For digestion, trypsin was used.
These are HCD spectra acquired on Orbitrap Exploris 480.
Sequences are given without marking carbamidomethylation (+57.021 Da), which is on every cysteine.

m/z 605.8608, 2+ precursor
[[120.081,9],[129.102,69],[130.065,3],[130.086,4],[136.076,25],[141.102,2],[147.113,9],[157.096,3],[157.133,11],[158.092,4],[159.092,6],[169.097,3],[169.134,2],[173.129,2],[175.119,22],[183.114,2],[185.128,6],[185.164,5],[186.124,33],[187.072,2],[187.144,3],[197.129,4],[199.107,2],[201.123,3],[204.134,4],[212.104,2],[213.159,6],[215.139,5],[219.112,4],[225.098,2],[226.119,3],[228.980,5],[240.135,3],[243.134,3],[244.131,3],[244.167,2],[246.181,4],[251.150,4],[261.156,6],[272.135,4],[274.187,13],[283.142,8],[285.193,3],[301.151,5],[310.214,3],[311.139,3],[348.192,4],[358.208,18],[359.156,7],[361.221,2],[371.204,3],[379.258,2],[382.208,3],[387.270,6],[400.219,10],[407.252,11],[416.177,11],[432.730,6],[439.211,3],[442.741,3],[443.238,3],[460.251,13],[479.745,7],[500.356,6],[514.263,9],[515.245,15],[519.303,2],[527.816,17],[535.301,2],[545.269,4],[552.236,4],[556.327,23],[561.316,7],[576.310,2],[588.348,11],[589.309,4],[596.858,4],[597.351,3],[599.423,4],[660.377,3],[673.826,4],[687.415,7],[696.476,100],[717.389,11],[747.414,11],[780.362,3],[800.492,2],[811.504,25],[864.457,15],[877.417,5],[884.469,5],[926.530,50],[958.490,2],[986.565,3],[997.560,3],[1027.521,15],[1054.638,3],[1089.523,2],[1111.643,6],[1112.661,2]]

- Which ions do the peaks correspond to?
  175.12	y_1
274.19	y_2
387.27	y_3
500.36	y_4
599.42	y_5
696.48	y_6
811.50	y_7
926.53	y_8
527.82	y_9^2+
1111.64	y_10
556.33	y_10^2+
157.10	b_2
285.19	b_3
400.22	b_4
515.25	b_5
158.09	y_1-17
519.30	y_9-17^2+
382.21	b_4-18
129.10	a_2
596.86	precursor-18^2+
597.35	precursor-17^2+
169.13	internal-PV-28
185.16	internal-VL-28
186.12	internal-GK
197.13	internal-PV
213.16	internal-VL
244.13	internal-KD
301.15	internal-GKD
310.21	internal-PVL
359.16	internal-KDD
416.18	internal-GKDD

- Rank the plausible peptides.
  VGKDDPVLIVR [confident, 99%]

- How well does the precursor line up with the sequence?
  The expected m/z is 605.8613, making the error -0.9 ppm.

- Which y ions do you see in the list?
  y1, y2, y3, y4, y5, y6, y7, y8, y9 and y10.

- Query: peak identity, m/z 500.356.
  m/z 500.356 = y_4; the last 4 residues (LIVR), charge 1+.